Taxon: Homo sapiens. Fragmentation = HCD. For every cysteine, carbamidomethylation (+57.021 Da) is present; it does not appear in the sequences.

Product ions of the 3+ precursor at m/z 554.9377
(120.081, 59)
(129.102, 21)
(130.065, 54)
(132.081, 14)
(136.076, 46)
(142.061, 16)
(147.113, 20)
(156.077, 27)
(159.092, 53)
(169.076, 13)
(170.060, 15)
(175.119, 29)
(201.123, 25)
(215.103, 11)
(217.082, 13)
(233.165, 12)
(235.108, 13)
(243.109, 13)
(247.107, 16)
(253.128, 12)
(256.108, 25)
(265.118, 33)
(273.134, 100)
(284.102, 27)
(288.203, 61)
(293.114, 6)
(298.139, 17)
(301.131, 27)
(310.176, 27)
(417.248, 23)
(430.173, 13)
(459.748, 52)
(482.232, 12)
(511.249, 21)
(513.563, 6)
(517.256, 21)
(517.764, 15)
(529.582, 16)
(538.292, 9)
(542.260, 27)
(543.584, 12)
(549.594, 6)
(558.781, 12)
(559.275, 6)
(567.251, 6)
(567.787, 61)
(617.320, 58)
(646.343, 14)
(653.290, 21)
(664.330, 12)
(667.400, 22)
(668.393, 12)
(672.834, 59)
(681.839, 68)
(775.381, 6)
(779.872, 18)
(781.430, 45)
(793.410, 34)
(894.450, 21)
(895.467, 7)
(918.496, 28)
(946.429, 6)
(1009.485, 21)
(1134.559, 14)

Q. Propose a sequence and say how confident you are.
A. {"NWEVTDHNLHELR": "99%"}

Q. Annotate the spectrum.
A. 159.092 -> imm W; 175.119 -> y1; 201.123 -> int(VT); 217.082 -> int(TD); 273.134 -> a2; 284.102 -> b2-NH3; 288.203 -> y2; 301.131 -> b2; 417.248 -> y3; 430.173 -> b3; 459.748 -> y7²⁺; 517.256 -> y8²⁺; 558.781 -> y9-H2O²⁺; 559.275 -> y9-NH3²⁺; 567.787 -> y9²⁺; 617.320 -> y10²⁺; 667.400 -> y5; 672.834 -> y11-H2O²⁺; 681.839 -> y11²⁺; 781.430 -> y6; 918.496 -> y7; 1134.559 -> y9

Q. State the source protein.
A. U3 small nucleolar ribonucleoprotein protein IMP3 (IMP3, Q9NV31), residues 20 to 32.

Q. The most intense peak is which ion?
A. The m/z 273.134 peak is a2, meaning the first 2 residues (NW), charge 1+, minus CO.